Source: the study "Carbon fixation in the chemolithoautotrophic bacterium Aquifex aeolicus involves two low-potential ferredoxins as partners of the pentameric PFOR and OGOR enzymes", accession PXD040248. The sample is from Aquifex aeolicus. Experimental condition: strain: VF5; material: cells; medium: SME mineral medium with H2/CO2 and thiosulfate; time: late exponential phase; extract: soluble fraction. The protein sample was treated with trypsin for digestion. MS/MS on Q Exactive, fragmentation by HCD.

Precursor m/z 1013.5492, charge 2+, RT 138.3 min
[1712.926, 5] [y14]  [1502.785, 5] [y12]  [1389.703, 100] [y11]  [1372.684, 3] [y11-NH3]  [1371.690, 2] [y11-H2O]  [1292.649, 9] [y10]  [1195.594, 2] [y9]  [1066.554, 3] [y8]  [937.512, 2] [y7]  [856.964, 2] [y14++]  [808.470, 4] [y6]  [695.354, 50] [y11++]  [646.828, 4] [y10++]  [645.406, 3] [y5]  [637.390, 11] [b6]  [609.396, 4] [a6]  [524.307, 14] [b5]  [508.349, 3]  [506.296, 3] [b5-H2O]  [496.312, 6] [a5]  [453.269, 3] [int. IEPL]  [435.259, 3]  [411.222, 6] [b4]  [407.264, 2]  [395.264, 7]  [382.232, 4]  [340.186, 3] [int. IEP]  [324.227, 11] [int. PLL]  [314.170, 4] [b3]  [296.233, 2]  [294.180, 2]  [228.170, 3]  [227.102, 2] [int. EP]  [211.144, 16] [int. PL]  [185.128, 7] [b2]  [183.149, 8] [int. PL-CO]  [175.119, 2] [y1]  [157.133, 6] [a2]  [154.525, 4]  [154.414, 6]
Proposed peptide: AIEPLLPPEEEYPFIIR - 99%
Formula: C97H148N20O27
Backbone bonds with an ion: 12 of 16
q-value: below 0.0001
Protein: Polyribonucleotide nucleotidyltransferase (pnp, O66593)
Protein's organism: Aquifex aeolicus
Measured neutral mass: 2025.084 Da
Order not shown by the fragments: A1-I2, P13-I16